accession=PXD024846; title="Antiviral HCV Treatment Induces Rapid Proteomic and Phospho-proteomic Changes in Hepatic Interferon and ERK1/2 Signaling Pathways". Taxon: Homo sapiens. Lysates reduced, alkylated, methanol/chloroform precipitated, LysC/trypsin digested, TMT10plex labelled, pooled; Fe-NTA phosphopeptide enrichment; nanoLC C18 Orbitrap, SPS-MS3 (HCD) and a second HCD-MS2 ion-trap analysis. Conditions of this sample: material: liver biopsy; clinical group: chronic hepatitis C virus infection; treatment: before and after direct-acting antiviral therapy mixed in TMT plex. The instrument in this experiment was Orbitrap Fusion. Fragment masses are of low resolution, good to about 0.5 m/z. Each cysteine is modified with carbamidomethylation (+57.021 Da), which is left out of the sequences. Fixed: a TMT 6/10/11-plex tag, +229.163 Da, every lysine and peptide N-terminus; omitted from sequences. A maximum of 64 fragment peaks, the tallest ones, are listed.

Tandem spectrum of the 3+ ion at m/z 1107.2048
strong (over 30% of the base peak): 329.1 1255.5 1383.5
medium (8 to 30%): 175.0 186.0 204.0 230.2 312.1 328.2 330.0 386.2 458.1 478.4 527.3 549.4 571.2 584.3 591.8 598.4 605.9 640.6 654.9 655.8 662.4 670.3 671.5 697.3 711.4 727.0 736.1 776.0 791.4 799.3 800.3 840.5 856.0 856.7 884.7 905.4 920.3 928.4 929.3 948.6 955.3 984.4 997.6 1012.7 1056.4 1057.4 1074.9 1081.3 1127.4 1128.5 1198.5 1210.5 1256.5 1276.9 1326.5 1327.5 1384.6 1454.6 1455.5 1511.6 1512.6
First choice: RES(+79.97)AASGLGGLLEEEGAGAGAAQEEVLEPGR
Confidence: likely, 70%
Alternative assignments: RESAAS(+79.97)GLGGLLEEEGAGAGAAQEEVLEPGR [unlikely, 30%]
From protein: 182 kDa tankyrase-1-binding protein (TNKS1BP1, Q9C0C2)
Protein's organism: Homo sapiens
Peak identities (top candidate):
329.1: y3
1255.5: y12
1383.5: y14
654.9: b11(2+)
549.4: b10-H3PO4(2+)
1256.5: y12 isotope
605.9: b11-H3PO4(2+)
598.4: b10(2+)
1384.6: y14 isotope
928.4: y8
571.2: y5
584.3: b3-H3PO4
727.0: b13-H3PO4(2+)
662.4: b12-H3PO4(2+)
175.0: y1
799.3: y7
458.1: y4
1127.4: y10
1511.6: y16
328.2: b4-H3PO4(2+)
776.0: b13(2+)
856.0: b15-H3PO4(2+)
711.4: b12(2+)
1198.5: y11
984.4: b19-H3PO4(2+)
948.6: b18-H3PO4(2+)
1056.4: y9
670.3: y6
997.6: b18(2+) or y20-H2O(2+)
386.2: b1
1327.5: y13 isotope
1326.5: y13
1012.7: b20-H3PO4(2+)
1210.5: b11-H3PO4
1081.3: b8
791.4: b14-H3PO4(2+)
840.5: b14(2+)
1454.6: y15
929.3: y8 isotope